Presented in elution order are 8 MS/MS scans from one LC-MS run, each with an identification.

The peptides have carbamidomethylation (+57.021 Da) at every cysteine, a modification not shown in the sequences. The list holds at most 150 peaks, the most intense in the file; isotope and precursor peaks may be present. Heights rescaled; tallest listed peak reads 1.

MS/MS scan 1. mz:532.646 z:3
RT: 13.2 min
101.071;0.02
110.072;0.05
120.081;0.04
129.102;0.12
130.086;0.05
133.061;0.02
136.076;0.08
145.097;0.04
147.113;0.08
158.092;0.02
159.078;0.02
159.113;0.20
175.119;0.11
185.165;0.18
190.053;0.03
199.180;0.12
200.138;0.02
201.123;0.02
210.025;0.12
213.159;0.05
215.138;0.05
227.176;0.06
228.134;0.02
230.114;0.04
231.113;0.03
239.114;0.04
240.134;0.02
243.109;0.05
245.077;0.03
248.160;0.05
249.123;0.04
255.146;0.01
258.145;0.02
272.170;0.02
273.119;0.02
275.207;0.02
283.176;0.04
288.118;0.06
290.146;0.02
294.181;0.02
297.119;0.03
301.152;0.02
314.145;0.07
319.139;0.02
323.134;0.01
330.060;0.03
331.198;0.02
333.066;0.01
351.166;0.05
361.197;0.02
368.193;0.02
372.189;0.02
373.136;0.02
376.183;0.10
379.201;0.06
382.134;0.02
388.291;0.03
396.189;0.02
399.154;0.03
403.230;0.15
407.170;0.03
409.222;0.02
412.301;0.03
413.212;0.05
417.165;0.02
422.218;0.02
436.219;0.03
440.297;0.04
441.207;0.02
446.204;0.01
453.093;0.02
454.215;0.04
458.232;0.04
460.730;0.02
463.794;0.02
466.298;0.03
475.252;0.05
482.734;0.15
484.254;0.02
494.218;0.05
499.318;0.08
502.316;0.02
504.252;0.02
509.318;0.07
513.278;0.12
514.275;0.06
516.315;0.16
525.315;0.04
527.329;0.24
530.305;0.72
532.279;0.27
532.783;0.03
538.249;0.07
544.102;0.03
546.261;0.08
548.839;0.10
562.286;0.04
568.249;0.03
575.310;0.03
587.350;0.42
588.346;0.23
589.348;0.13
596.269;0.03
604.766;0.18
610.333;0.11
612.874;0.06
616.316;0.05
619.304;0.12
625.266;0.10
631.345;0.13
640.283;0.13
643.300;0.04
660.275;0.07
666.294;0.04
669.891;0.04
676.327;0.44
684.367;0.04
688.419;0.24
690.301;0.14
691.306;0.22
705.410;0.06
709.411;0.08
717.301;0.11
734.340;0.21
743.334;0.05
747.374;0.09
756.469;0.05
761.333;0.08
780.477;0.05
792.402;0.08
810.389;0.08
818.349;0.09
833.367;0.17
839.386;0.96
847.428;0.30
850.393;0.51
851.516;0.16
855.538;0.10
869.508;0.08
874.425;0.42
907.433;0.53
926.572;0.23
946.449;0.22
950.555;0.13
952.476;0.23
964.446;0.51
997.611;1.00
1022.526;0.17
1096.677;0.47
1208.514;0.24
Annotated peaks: y(1)+ +K (147.11) | y(2)+ +K (275.21) | y(3)+ +L (388.29) | y(6)+ +RPD (756.47) | y(7)+ +V (855.54) | y(8)+ +A (926.57) | y(8)++ (463.79) | y(9)+ +A (997.61) | y(10)+ +V (1096.68) | y(10)++ (548.84) | y(11)++ +Q (612.87) | y(12)++ +N (669.89) | y(13)++ +A (705.41) | b(3)+ +SVA (258.15) | b(4)+ +N (372.19) | y(1)-H2O+ (129.10) | y(1)-NH3+ (130.09) | b(3)-H2O+ (240.13) | a(2)+ (159.11) | immonium Q (101.07)
Hits:
1. SVANQVAAVRPDLKK: very strong

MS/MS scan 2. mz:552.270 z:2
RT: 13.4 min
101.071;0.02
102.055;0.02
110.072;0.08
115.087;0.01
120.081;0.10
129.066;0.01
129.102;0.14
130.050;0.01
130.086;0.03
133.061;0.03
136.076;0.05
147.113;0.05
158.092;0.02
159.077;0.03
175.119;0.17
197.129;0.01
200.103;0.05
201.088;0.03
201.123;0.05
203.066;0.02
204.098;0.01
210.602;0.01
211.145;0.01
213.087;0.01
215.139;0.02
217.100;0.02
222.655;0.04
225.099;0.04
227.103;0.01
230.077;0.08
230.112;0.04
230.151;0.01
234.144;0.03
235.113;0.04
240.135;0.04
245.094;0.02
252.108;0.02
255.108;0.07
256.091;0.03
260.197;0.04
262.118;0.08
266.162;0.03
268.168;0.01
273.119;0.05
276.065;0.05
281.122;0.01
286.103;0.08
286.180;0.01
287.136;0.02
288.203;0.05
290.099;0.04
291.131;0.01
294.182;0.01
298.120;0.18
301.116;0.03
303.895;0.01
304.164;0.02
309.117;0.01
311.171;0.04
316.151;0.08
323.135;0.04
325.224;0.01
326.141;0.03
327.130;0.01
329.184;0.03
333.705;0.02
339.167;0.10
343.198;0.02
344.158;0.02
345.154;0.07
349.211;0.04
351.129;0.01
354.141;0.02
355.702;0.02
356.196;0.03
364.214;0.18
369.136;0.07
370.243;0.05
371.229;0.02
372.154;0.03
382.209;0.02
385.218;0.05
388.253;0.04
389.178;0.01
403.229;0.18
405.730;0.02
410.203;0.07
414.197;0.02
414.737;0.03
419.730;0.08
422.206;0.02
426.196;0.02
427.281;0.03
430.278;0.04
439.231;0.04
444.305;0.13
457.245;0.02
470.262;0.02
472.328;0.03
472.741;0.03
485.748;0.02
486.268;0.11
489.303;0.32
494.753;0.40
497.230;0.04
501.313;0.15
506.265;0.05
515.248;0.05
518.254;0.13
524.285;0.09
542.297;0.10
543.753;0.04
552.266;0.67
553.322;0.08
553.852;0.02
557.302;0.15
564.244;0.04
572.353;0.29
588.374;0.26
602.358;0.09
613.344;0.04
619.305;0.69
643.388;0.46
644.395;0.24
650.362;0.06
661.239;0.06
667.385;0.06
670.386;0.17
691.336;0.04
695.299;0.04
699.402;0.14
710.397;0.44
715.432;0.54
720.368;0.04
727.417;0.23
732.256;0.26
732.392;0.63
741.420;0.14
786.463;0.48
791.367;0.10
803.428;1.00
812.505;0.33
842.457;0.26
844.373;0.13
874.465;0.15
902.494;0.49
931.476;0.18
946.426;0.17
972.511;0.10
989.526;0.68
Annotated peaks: y(1)+ +R (175.12) | y(2)+ +E (304.16) | y(3)+ +V (403.23) | y(4)+ +D (518.25) | y(5)+ +T (619.31) | y(6)+ +L (732.39) | y(7)+ +A (803.43) | y(8)+ +A (874.47) | y(9)+ +G (931.48) | b(3)+ +GDG (230.08) | b(4)+ +A (301.12) | b(5)+ +A (372.15) | y(1)-NH3+ (158.09) | y(2)-NH3+ (287.14) | y(3)-H2O+ (385.22) | y(9)-H2O++ (457.25) | y(10)-NH3++ (515.25) | b(5)-H2O+ (354.14) | a(4)+ (273.12) | a(5)+ (344.16) | precursor-NH3++ (543.75) | precursor++ (552.27) | internal GAA (200.10) | internal TDV (316.15) | immonium E (102.06)
Hits:
1. GDGAALTDVER: very strong
Looks chimeric with: EGEAAAAAAIAR (2+), giving y(4)+ (430.28) | y(5)+ (501.31) | y(6)+ (572.35) | y(7)+ (643.39)

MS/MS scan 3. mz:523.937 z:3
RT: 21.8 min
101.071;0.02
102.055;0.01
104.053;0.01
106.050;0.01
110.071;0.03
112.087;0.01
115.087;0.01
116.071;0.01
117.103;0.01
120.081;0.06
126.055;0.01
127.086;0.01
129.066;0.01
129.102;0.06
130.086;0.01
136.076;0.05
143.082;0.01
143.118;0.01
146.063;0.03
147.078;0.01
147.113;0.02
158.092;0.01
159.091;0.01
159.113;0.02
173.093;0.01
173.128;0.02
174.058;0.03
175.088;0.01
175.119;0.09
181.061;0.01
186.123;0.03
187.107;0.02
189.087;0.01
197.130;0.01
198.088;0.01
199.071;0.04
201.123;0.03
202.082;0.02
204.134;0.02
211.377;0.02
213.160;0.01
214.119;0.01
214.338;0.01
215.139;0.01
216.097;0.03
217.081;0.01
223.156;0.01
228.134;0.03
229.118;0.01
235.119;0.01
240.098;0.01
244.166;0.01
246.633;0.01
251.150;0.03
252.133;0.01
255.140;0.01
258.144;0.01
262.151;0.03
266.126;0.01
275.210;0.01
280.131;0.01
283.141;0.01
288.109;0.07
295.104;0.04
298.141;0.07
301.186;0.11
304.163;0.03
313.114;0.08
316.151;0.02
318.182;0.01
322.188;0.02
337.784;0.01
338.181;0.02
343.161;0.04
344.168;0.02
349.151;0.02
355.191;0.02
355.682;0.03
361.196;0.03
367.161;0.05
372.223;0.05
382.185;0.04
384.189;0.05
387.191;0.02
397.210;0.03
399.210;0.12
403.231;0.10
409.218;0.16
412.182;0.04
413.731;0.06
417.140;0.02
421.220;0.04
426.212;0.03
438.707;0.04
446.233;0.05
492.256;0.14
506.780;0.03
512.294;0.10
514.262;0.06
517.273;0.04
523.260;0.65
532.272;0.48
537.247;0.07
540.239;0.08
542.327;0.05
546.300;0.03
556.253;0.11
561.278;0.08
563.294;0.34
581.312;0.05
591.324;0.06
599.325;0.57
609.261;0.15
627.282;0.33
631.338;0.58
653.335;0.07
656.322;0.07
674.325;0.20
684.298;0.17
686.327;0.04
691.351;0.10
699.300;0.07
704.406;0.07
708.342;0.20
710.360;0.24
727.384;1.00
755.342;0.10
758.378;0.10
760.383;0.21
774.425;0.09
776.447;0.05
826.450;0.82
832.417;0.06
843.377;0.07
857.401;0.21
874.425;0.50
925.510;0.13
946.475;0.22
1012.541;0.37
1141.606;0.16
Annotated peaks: y(1)+ +R (175.12) | y(2)+ +S (262.15) | y(3)+ +H (399.21) | y(4)+ +L (512.29) | y(5)+ +S (599.33) | y(6)+ +Q (727.38) | y(7)+ +V (826.45) | y(7)++ (413.73) | y(9)++ +SV (506.78) | y(10)+ +E (1141.61) | b(2)+ +QS (216.10) | y(1)-NH3+ (158.09) | y(3)-NH3+ (382.19) | y(5)-H2O+ (581.31) | y(6)-NH3+ (710.36) | y(6)-H2O++ (355.19) | y(6)-NH3++ (355.68) | b(2)-H2O+ (198.09) | b(2)-NH3+ (199.07) | b(3)-NH3+ (313.11) | b(4)-NH3+ (412.18) | b(5)-H2O+ (540.24) | a(1)+ (101.07) | internal SV-CO (159.11) | internal SL-CO (173.13) | internal NV-CO (186.12) | internal SV (187.11) | internal ES-CO (189.09) | internal SL (201.12) | internal SN (202.08) | internal NV (214.12) | internal ES (217.08) | internal LH-CO (223.16) | internal VQ (228.13) | internal VE (229.12) | internal LH (251.15) | internal VES-H2O (298.14) | internal VES (316.15) | internal SLH (338.18) | internal NVE (343.16) | immonium E (102.06) | immonium H (110.07) | immonium R-NH3 (112.09)
Hits:
1. QSNVESVVQSLHSR: very strong

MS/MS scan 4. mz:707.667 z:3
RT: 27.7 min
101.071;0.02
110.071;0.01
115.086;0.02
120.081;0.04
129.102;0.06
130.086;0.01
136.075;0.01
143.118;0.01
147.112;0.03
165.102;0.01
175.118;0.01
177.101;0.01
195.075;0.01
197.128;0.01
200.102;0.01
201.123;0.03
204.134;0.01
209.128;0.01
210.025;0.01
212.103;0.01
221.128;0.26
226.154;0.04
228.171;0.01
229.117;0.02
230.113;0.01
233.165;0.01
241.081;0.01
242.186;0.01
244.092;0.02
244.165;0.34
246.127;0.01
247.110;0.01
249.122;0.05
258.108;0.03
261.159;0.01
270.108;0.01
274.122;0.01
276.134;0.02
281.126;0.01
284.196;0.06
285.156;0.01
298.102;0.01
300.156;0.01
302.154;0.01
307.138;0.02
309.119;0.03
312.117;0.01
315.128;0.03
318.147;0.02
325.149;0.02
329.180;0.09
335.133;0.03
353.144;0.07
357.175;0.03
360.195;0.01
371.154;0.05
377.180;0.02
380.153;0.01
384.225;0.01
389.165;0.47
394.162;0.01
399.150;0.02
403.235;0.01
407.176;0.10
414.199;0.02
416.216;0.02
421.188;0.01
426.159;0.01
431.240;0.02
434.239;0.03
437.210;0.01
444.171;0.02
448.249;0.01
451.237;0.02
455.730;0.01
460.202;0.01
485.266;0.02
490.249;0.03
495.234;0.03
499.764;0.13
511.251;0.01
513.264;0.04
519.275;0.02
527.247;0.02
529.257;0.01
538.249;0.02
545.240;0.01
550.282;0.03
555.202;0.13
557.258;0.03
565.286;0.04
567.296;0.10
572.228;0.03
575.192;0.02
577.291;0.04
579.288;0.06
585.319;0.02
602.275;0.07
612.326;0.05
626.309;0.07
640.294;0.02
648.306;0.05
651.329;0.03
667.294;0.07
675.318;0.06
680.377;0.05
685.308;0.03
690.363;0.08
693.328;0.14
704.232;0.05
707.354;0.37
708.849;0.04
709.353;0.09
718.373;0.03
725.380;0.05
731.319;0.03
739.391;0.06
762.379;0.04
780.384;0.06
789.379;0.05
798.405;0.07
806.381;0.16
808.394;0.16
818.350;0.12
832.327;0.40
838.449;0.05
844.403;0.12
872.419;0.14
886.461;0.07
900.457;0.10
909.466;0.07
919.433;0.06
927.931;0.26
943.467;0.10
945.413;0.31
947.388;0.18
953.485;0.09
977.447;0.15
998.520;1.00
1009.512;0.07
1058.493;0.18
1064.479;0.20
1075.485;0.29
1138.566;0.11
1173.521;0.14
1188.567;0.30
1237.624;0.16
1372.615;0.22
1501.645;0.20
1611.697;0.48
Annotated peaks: y(1)+ +K (147.11) | y(2)+ +P (244.17) | y(4)+ +GD (416.22) | y(6)+ +GE (602.28) | y(7)+ +E (731.32) | y(8)+ +S (818.35) | y(9)+ +E (947.39) | y(10)+ +K (1075.49) | y(10)++ (538.25) | y(11)+ +I (1188.57) | y(12)++ +I (651.33) | y(15)++ +AQD (808.39) | b(2)+ +TF (249.12) | b(3)+ +Q (377.18) | y(1)-H2O+ (129.10) | y(1)-NH3+ (130.09) | y(2)-H2O+ (226.15) | y(5)-H2O+ (527.25) | y(17)-H2O++ (927.93) | b(10)-NH3++ (579.29) | a(2)+ (221.13) | internal GEG (244.09) | internal GDP (270.11) | internal AQD (315.13) | internal QDI (357.18) | internal EGDP (399.15) | internal EAQD (444.17) | immonium Q (101.07) | immonium F (120.08)
Hits:
1. TFQEAQDIIKESEGEGDPK: very strong

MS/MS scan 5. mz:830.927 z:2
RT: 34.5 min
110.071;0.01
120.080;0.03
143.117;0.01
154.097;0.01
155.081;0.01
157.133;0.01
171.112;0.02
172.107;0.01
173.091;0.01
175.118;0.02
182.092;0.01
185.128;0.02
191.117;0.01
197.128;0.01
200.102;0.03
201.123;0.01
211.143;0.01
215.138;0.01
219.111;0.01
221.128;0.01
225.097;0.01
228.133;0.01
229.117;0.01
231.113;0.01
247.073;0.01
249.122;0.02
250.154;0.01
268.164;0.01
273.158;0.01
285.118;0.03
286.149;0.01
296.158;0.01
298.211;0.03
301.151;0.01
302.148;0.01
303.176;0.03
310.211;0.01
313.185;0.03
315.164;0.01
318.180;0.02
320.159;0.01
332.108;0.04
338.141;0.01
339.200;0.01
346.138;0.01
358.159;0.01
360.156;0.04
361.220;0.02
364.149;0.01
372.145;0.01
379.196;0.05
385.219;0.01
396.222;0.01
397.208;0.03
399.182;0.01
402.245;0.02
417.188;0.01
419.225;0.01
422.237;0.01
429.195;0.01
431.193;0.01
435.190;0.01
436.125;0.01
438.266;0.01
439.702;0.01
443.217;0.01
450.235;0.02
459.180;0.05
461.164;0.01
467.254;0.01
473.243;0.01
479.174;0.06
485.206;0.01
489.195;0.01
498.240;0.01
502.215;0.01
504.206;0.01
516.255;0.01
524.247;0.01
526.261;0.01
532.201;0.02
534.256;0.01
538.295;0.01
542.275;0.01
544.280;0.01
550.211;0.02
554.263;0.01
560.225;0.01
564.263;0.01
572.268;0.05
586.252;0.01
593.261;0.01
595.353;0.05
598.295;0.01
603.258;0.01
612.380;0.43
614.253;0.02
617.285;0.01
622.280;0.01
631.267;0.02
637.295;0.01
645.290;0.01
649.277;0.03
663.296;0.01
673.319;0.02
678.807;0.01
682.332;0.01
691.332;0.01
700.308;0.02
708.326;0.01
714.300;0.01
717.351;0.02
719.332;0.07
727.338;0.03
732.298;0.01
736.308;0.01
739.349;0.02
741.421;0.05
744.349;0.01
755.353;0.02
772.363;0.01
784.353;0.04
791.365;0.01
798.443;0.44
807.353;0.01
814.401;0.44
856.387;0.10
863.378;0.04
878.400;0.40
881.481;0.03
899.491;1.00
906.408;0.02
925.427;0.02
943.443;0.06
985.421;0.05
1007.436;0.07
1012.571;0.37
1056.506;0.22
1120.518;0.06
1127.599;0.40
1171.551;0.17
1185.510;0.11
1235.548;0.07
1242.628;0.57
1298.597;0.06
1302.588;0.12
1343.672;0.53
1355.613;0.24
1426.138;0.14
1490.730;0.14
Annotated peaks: y(1)+ +R (175.12) | y(2)+ +Q (303.18) | y(3)+ +V (402.25) | y(5)+ +PL (612.38) | y(6)+ +E (741.42) | y(7)+ +G (798.44) | y(8)+ +T (899.49) | y(9)+ +I (1012.57) | y(10)+ +D (1127.60) | y(11)+ +D (1242.63) | y(12)+ +T (1343.67) | y(13)+ +F (1490.73) | b(2)+ +VA (171.11) | b(3)+ +F (318.18) | b(4)+ +T (419.23) | b(5)+ +D (534.26) | b(6)+ +D (649.28) | y(2)-NH3+ (286.15) | y(3)-NH3+ (385.22) | y(5)-NH3+ (595.35) | y(8)-H2O+ (881.48) | b(6)-H2O+ (631.27) | b(7)-H2O+ (744.35) | a(2)+ (143.12) | internal AF-CO (191.12) | internal IT-H2O (197.13) | internal DI-CO (201.12) | internal PL (211.14) | internal IT (215.14) | internal AF (219.11) | internal FT-CO (221.13) | internal VQ (228.13) | internal DI (229.12) | internal FT-H2O (231.11) | internal FT (249.12) | internal AFT-H2O (302.15) | internal PLV (310.21) | internal AFT (320.16) | internal TDD (332.11) | internal FTD-H2O (346.14) | internal FTD (364.15) | internal GEPL (397.21) | internal PLVQ (438.27) | internal FTDD (479.17) | immonium F (120.08)
Hits:
1. VAFTDDITGEPLVQR: very strong
Looks chimeric with: QAITAAGSGCM[Oxidation]AGLEAEHFISSHE (3+), giving b(2)+ (200.10) | y(2)+ (285.12) | b(3)+ (313.19) | y(4)+ (459.18) | y(5)+ (572.27) | y(6)+ (719.33) | y(7)+ (856.39) | y(10)+ (1185.51) | y(11)+ (1298.60) | y(12)+ (1355.61)

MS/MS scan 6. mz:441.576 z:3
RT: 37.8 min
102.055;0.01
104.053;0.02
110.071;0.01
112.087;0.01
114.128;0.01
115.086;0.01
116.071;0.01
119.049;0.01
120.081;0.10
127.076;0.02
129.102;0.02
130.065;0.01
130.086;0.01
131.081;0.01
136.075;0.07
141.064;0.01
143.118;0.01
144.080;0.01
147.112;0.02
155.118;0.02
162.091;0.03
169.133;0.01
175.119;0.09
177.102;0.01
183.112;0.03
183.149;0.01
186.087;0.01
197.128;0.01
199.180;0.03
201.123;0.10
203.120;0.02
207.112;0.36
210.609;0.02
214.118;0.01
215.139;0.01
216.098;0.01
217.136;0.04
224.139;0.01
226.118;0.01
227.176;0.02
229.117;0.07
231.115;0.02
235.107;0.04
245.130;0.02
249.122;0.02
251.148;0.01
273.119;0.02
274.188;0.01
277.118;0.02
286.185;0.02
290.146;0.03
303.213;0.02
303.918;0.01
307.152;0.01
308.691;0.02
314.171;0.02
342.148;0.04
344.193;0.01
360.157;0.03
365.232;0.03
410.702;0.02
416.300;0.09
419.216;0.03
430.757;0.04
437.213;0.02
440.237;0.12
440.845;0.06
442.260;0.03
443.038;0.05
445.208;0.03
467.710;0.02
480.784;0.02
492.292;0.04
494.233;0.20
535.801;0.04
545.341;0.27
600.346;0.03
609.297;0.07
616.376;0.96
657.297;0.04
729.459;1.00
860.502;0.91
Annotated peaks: y(1)+ +R (175.12) | y(2)+ +K (303.21) | y(3)+ +L (416.30) | y(4)+ +E (545.34) | y(5)+ +A (616.38) | y(5)++ (308.69) | y(6)+ +L (729.46) | y(6)++ (365.23) | y(7)+ +M (860.50) | y(7)++ (430.76) | b(2)+ +SF (235.11) | y(2)-NH3+ (286.19) | y(9)-H2O++ (535.80) | b(4)-H2O+ (445.21) | a(2)+ (207.11) | internal EV-CO (201.12) | internal VM-CO (203.12) | internal ML-CO (217.14) | internal EV (229.12) | internal VM (231.12) | internal ML (245.13) | internal FE-CO (249.12) | internal FE (277.12) | internal LAE (314.17) | internal EVM-H2O (342.15) | internal EVM (360.16) | immonium E (102.06) | immonium M (104.05) | immonium R-NH3 (112.09) | immonium F (120.08)
Hits:
1. SFEVMLAELKR: very strong

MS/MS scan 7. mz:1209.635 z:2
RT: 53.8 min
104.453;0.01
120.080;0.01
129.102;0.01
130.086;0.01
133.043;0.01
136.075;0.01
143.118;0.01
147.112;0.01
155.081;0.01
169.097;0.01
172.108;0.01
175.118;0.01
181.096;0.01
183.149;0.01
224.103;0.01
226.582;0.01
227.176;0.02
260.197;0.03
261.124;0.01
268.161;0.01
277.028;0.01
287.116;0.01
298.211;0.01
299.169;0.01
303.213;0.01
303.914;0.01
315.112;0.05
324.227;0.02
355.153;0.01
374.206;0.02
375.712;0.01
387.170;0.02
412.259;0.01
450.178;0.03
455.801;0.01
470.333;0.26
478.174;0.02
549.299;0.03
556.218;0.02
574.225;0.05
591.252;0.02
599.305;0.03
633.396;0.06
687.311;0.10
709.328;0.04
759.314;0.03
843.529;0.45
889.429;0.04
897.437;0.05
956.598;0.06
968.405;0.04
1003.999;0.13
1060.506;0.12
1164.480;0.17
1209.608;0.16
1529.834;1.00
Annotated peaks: y(1)+ +K (147.11) | y(2)+ +L (260.20) | y(4)+ +PL (470.33) | y(5)+ +Y (633.40) | y(7)+ +PL (843.53) | y(8)+ +L (956.60) | y(13)+ (1529.83) | y(17)++ (1004.00) | b(2)+ +LL (227.18) | b(3)+ +A (298.21) | b(4)+ +N (412.26) | b(8)+ (889.43) | y(1)-H2O+ (129.10) | y(1)-NH3+ (130.09) | b(6)-NH3+ (549.30) | b(7)-NH3+ (709.33) | internal PG (155.08) | internal YP (261.12) | internal LAN (299.17) | internal PGC (315.11) | internal LPL (324.23) | internal PLY (374.21) | internal PGCY (478.17) | internal PTCSQ (574.23) | internal PTCSQL (687.31) | immonium C(cam) (133.04) | immonium Y (136.08)
Hits:
1. LLANPGCYPTCSQLPLYPLLK: strong

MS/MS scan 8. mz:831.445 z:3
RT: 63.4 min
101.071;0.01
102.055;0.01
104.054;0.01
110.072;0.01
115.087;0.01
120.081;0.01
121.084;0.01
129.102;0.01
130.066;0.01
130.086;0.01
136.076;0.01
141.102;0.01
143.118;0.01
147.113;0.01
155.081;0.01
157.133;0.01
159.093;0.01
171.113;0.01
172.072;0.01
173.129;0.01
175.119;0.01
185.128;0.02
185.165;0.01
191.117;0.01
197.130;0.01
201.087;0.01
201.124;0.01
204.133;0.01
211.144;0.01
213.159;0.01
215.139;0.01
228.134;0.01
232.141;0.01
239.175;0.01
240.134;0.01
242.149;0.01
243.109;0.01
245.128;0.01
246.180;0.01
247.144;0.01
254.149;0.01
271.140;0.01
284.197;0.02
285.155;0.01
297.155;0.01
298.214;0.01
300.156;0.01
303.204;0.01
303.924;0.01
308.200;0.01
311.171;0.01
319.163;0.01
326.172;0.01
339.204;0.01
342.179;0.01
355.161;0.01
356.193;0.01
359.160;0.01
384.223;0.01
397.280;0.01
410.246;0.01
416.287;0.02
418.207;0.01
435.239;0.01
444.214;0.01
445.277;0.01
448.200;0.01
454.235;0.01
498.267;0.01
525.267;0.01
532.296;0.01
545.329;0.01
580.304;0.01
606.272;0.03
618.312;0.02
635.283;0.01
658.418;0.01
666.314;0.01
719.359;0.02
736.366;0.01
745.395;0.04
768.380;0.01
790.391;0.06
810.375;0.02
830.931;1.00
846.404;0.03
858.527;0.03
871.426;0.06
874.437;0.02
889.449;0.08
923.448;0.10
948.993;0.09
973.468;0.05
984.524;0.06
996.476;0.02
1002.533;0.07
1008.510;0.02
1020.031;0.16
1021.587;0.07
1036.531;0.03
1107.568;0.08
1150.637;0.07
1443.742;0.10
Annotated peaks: y(1)+ +K (147.11) | y(2)+ +G (204.13) | y(3)+ +D (319.16) | y(4)+ +E (448.20) | y(6)+ +SA (606.27) | y(7)+ +L (719.36) | y(8)+ +A (790.39) | y(9)+ +V (889.45) | y(10)+ +I (1002.53) | b(2)+ +EA (201.09) | b(6)+ (666.31) | b(8)+ +SG (810.38) | b(9)+ +L (923.45) | b(10)+ +L (1036.53) | b(11)+ +A (1107.57) | y(1)-H2O+ (129.10) | y(1)-NH3+ (130.09) | y(10)-H2O+ (984.52) | a(1)+ (102.06) | internal ALG (242.15) | internal GNV (271.14) | internal GLL (284.20) | internal LGN (285.16) | internal ALGN (356.19) | internal LGNV (384.22) | internal IVAL (397.28) | immonium H (110.07)
Hits:
1. EATHINSGLLALGNVIVALSAEDGK: very strong

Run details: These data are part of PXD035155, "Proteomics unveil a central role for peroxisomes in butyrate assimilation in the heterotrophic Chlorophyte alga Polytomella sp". The sample analysed here came from Polytomella sp. SAG 198.80. The study asks which metabolic pathways let the non-photosynthetic green alga Polytomella sp. assimilate butyrate, a volatile fatty acid found in dark fermentation effluents. Cells were grown on acetate or butyrate at 1 gC/L, sampled in exponential phase and compared by label-free quantitative proteomics, with three biological replicates per carbon source. The digestion used trypsin. The mass spectrometer was Q Exactive HF.